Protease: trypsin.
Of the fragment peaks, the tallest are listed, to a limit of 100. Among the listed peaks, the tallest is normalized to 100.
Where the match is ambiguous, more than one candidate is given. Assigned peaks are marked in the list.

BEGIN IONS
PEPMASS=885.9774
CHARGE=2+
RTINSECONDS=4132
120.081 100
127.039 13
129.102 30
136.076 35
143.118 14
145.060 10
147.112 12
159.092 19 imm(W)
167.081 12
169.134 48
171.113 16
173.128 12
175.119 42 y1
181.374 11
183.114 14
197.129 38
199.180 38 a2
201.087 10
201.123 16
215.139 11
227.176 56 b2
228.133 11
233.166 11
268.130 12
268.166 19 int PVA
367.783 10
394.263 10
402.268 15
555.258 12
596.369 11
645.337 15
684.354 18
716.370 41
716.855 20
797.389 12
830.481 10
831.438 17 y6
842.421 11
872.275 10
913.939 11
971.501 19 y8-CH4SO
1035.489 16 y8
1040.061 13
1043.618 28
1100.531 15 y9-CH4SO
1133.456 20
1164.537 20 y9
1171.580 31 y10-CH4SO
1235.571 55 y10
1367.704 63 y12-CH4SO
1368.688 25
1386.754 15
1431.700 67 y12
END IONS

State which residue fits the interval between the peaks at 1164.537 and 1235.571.
A difference of 71.034 is observed; it matches alanine (A), residue mass 71.037.

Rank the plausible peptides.
- LLIPVAEGM(+15.99)N(+0.98)EIWLR - very likely, 90%

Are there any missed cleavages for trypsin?
None present.